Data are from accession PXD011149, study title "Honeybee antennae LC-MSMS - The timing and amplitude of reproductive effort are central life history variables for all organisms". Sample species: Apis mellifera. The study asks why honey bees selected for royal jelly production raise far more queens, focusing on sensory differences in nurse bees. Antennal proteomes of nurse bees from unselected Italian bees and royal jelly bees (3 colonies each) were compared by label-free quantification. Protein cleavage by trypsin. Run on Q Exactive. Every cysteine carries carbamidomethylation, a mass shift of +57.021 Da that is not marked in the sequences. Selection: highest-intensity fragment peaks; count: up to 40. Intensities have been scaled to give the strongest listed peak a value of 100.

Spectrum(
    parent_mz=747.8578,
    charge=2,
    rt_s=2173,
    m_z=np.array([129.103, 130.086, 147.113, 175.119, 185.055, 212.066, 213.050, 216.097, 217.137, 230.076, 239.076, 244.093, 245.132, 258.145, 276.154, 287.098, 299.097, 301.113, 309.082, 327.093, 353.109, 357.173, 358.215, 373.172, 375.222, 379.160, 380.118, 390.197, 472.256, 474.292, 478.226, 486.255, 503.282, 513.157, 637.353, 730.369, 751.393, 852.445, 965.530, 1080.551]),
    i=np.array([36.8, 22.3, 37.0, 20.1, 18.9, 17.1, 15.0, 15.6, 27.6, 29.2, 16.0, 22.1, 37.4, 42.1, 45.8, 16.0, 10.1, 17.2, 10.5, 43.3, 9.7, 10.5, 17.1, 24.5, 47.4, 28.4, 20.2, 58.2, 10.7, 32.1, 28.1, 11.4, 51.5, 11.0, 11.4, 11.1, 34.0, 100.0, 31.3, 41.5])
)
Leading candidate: DNGGADITNYVVEK
Probability correct: 99%
Modifications: none | Molecular formula: C63H99N17O25 | Intensity explained: 67% | Bond coverage: 11 of 13 | Residues whose order the peaks leave open: D1-N2, G4-A5
Labelled peaks:
- 129.103: y1-H2O
- 130.086: y1-NH3
- 147.113: y1
- 212.066: b2-H2O
- 213.050: b2-NH3
- 216.097: TN internal
- 230.076: b2
- 244.093: GAD internal
- 258.145: y2-H2O
- 276.154: y2
- 287.098: b3
- 301.113: GGAD internal
- 327.093: b4-NH3
- 357.173: GADI internal
- 375.222: y3
- 379.160: TNY internal
- 474.292: y4
- 478.226: TNYV internal
- 513.157: b6-NH3
- 637.353: y5
- 751.393: y6
- 852.445: y7
- 965.530: y8
- 1080.551: y9